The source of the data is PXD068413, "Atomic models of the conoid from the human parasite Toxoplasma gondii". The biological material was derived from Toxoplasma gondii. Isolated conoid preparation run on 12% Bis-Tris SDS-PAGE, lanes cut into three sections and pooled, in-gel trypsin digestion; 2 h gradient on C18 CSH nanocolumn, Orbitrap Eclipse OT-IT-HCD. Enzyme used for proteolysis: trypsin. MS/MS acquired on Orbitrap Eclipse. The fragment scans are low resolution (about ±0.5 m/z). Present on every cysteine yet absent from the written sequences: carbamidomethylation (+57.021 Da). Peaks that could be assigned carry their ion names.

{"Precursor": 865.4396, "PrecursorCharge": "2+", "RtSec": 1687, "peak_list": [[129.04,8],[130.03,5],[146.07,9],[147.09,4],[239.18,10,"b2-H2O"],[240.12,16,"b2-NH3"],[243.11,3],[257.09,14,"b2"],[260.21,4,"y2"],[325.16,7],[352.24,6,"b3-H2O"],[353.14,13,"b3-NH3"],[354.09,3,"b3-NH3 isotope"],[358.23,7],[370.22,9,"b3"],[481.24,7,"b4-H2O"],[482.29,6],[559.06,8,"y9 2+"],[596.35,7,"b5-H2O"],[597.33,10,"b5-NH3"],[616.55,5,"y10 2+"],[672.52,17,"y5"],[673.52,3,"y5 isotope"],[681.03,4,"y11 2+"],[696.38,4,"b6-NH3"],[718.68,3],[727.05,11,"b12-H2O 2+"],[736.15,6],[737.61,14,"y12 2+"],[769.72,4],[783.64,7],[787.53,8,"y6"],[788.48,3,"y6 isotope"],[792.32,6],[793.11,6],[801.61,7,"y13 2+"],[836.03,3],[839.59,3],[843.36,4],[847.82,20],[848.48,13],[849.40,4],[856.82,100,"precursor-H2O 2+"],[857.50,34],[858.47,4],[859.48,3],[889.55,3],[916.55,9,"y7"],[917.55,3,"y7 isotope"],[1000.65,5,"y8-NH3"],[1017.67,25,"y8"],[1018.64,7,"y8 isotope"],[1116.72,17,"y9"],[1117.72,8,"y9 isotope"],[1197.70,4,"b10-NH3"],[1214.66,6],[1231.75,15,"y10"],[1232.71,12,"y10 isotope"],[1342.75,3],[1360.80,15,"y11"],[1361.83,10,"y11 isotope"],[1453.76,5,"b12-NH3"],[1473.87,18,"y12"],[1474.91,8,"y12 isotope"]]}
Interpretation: QQLEDVTEDRQQIK
Certainty: 0.99
Molecular formula: C71H120N22O28
Calculated monoisotopic mass: 1728.8642 Da
Precursor mass error: +0.2 ppm
Explained intensity: 71%
Cleavages seen: 10 of 13
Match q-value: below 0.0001
Protein match: Myosin light chain 3, related protein (TGME49_250840, S8EP93)
Location: 570-583
Neutral mass: 1728.865 Da